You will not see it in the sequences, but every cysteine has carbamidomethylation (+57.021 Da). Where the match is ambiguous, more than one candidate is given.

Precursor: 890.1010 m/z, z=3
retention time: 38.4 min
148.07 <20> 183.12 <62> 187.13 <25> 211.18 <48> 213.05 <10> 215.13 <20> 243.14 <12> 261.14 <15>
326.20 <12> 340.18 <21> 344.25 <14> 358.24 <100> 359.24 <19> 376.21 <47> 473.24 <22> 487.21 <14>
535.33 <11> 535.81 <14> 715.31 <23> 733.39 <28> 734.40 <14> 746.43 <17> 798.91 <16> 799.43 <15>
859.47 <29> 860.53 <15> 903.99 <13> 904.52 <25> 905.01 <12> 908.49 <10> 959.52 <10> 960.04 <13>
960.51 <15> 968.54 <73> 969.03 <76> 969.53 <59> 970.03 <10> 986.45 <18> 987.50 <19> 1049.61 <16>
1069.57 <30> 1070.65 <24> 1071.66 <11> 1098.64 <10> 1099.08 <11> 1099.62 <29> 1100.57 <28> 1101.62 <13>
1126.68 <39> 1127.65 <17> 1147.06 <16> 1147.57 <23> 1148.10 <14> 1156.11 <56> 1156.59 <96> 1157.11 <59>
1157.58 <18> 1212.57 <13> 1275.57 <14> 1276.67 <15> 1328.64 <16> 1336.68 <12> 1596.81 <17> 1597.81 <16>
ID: TLEWLQHNETTKDPIEPYDPIE (confident, 99%)
Modifications: none
Matched intensity: 37%
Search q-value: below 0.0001
Protein: Carbamoyl phosphate synthase arginine-specific large chain (Nmar_1085, A9A4K3)
Location: 1059-1080
Order taken from the database: T1-L2, W4-H7, N8-D13, P14-I15, P17-Y18
Ion assignments: 148.07 y1, 187.13 a2, 215.13 b2, 243.14 y2-H2O, 261.14 y2, 326.20 b3-H2O, 340.18 y3-H2O, 344.25 b3, 358.24 y3, 359.24 y3 isotope, 473.24 y4, 715.31 y6-H2O, 733.39 y6, 734.40 y6 isotope, 798.91 b13^2+, 903.99 b15^2+, 908.49 b7, 959.52 b16-H2O^2+, 968.54 b16^2+, 1098.64 b18^2+, 1147.06 b19-H2O^2+, 1156.11 b19^2+, 1336.68 b11-NH3, 1596.81 b13, 1597.81 b13 isotope

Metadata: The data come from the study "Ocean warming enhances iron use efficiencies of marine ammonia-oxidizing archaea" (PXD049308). This sample is of Nitrosopumilus maritimus SCM1 origin. Experimental condition: strain: SCM1; material: whole cells; medium: trace metal clean medium with 1 mM ammonia. Digested with trypsin. Note that the instrument was Orbitrap Fusion. Low-resolution MS/MS; allow 0.5 m/z on fragment masses.